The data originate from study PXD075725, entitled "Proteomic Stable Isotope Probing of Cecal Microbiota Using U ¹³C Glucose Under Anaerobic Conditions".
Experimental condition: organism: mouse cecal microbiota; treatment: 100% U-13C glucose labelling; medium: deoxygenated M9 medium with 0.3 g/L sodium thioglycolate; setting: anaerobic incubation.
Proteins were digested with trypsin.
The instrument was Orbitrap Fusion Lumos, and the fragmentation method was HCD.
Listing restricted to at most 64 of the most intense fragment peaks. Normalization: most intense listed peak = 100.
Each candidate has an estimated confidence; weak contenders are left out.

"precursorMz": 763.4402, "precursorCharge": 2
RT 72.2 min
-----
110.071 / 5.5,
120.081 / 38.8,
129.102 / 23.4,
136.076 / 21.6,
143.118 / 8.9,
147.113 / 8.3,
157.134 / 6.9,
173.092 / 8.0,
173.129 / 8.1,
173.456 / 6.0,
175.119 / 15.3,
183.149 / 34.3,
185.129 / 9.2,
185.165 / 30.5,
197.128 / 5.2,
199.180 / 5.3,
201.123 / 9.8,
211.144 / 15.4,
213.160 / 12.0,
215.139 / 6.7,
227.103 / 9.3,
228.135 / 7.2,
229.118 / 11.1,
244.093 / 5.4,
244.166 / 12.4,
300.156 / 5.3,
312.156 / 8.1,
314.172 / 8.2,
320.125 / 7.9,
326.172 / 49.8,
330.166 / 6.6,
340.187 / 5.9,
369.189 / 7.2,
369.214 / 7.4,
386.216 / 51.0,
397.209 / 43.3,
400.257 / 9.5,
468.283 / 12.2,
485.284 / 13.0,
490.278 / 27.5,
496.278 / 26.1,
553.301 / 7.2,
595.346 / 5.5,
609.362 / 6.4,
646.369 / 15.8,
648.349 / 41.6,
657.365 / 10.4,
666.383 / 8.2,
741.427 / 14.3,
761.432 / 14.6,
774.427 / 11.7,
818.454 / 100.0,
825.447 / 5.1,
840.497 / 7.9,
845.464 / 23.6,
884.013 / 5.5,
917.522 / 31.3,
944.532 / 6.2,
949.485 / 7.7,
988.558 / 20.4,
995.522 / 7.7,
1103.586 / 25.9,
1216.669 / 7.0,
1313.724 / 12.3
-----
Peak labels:
175.12: y1
386.22: y4
485.28: y5
648.35: y6
761.43: y7
818.45: y8
917.52: y9
988.56: y10
1103.59: y11
1216.67: y12
1313.72: y13
657.37: y13++
213.16: b2
609.36: b6
369.19: y4-NH3
185.17: a2
183.15: internal-IP-CO
197.13: internal-VP
201.12: internal-LD-CO
211.14: internal-IP
228.14: internal-AVG
229.12: internal-LD
300.16: internal-LDA
326.17: internal-PLD
397.21: internal-PLDA
496.28: internal-PLDAV
553.30: internal-PLDAVG
136.08: immonium Y
Candidate: VIPLDAVGIYVPGGR
Confidence: secure
Close rivals: -
PTMs: none; Molecular formula: C71H116N18O19; Calculated monoisotopic mass: 1524.8664 Da; Matched intensity: 63%; Observed mass: 1524.866 Da
Likely also present: LAEVANNIIDQC(+57.02)VAQGVPFAR (3+), giving b2 185.13, b3 314.17, y4 490.28, y6 646.37, y7 774.43, b8 825.45, y8 845.46, y9 944.53